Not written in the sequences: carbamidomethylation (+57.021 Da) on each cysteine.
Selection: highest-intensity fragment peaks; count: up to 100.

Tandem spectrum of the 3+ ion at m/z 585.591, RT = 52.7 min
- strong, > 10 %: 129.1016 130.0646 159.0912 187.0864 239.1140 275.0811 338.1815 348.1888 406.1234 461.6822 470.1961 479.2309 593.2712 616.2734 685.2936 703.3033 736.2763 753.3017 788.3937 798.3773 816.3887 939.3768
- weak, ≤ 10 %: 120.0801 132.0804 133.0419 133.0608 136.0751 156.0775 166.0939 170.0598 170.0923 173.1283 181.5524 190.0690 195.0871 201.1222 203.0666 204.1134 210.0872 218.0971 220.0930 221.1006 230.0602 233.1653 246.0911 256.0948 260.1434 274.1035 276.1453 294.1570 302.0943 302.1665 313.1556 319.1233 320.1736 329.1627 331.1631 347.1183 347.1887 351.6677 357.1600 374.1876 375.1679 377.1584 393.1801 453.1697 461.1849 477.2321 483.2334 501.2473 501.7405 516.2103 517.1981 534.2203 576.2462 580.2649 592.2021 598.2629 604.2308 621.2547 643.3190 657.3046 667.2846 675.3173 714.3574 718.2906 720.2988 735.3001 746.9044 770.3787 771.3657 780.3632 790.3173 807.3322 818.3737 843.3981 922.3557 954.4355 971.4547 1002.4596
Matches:
1. HTVYDSIWCNMKSN: 99%
Modified residues: only the fixed ones; Chemical formula: C75H111N21O24S2; Theoretical neutral mass: 1753.7552 Da; Bonds covered: 12 of 13; Protein match: Mammaglobin-B (SCGB2A1, O75556); Location: 82-95; Precursor neutral mass: 1753.751 Da
What each peak is: {"133.04": "imm. C(cam)", "133.06": "y1", "136.08": "imm. Y", "159.09": "imm. W", "173.13": "TV-CO internal", "201.12": "TV internal", "203.07": "y2-NH3", "218.10": "NM-CO internal", "220.09": "y2", "221.10": "b2-H2O", "239.11": "b2", "246.09": "NM internal", "260.14": "MK internal", "275.08": "CN internal", "319.12": "WC-CO internal", "320.17": "b3-H2O", "331.16": "y3-NH3", "338.18": "b3", "347.12": "WC internal", "348.19": "y3", "374.19": "NMK internal", "377.16": "y6++", "406.12": "CNM internal", "461.18": "y7-H2O++", "461.68": "y7-NH3++", "470.20": "y7++", "479.23": "y4", "483.23": "b4-H2O", "501.25": "b4", "501.74": "b8++", "534.22": "CNMK internal", "576.25": "y5-NH3", "592.20": "WCNM internal", "593.27": "y5", "598.26": "b5-H2O", "616.27": "b5", "685.29": "b6-H2O", "703.30": "b6", "735.30": "y6-H2O", "736.28": "y6-NH3", "753.30": "y6", "788.39": "a7", "798.38": "b7-H2O", "816.39": "b7", "922.36": "y7-NH3", "939.38": "y7", "1002.46": "b8"}

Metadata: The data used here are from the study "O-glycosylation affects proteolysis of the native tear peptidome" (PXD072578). The sample comes from Homo sapiens. Experimental condition: material: tear fluid; extract: endogenous peptides (10 kDa filtrate). No digest: the peptides were measured without adding a protease. The fragmentation method was HCD, and the measurements were made on Orbitrap Eclipse.